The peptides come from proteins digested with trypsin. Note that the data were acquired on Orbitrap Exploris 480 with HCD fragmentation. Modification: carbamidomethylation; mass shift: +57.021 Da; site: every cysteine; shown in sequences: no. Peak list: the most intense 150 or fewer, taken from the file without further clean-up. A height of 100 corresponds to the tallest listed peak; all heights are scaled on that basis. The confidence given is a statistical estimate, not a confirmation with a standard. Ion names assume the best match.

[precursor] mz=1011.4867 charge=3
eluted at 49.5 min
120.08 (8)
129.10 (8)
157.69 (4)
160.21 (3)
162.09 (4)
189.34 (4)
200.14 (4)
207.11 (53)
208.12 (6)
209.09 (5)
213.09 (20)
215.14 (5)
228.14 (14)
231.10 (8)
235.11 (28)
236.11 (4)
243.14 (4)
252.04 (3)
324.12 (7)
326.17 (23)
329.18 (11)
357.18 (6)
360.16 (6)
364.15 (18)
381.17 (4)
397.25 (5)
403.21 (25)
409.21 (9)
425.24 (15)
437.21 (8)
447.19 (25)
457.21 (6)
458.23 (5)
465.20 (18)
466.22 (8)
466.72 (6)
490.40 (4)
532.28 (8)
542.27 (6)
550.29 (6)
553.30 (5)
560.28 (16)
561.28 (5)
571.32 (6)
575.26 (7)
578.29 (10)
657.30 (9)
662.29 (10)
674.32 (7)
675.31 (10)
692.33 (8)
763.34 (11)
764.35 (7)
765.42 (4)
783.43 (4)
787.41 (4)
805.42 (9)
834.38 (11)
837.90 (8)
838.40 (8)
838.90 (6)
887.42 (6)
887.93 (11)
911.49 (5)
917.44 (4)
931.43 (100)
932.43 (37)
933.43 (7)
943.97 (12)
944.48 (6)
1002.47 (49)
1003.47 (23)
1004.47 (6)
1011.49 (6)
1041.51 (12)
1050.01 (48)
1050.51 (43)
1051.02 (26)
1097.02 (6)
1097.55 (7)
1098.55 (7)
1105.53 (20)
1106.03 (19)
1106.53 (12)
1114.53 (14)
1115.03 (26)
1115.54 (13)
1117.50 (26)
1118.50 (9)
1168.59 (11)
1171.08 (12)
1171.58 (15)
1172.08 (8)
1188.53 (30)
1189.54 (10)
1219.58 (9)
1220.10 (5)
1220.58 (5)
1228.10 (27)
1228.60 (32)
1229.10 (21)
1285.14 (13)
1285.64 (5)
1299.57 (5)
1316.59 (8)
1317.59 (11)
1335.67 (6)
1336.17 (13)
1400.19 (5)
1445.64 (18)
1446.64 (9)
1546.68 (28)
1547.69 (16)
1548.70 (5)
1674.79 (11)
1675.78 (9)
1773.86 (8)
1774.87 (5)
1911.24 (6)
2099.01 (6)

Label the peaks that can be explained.
403.21 y3, 575.26 y5, 662.29 y6, 763.34 y7, 834.38 y8, 931.43 y9, 466.22 y9^2+, 1002.47 y10, 1117.50 y11, 1188.53 y12, 1316.59 y13, 1445.64 y14, 1546.68 y15, 1674.79 y16, 837.90 y16^2+, 1773.86 y17, 887.42 y17^2+, 943.97 y18^2+, 2099.01 y20, 1050.01 y20^2+, 1114.53 y21^2+, 1171.08 y22^2+, 1228.10 y23^2+, 235.11 b2, 364.15 b3, 465.20 b4, 578.29 b5, 692.33 b6, 805.42 b7, 457.21 y9-H2O^2+, 1299.57 y13-NH3, 1105.53 y21-H2O^2+, 1219.58 y23-NH3^2+, 447.19 b4-H2O, 560.28 b5-H2O, 674.32 b6-H2O, 675.31 b6-NH3, 787.41 b7-H2O, 917.44 b8-NH3, 207.11 a2, 437.21 a4, 550.29 a5, 1011.49 precursor^3+, 200.14 int. LN-CO, 213.09 int. PD, 215.14 int. TL, 228.14 int. LN, 231.10 int. ET, 243.14 int. IE, 326.17 int. PDI, 329.18 int. TLN, 357.18 int. NIE, 425.24 int. PDIV, 458.23 int. ETLN, 120.08 immonium F, 208.12 a2 13C, 236.11 b2 13C, 466.72 y9^2+ 13C, 561.28 b5-H2O 13C, 764.35 y7 13C, 838.40 y16^2+ 13C, 838.90 y16^2+ 13C2, 887.93 y17^2+ 13C, 932.43 y9 13C, 933.43 y9 13C2, 944.48 y18^2+ 13C, 1003.47 y10 13C, 1004.47 y10 13C2, 1050.51 y20^2+ 13C, 1051.02 y20^2+ 13C2, 1106.03 y21-H2O^2+ 13C, 1106.53 y21-H2O^2+ 13C2, 1115.03 y21^2+ 13C, 1115.54 y21^2+ 13C2, 1118.50 y11 13C, 1171.58 y22^2+ 13C, 1172.08 y22^2+ 13C2, 1189.54 y12 13C, 1228.60 y23^2+ 13C, 1229.10 y23^2+ 13C2, 1317.59 y13 13C, 1446.64 y14 13C, 1547.69 y15 13C, 1548.70 y15 13C2, 1675.78 y16 13C, 1774.87 y17 13C

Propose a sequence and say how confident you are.
1) SFETLNIEPDIVKTEQADAPATSGDNNR	99%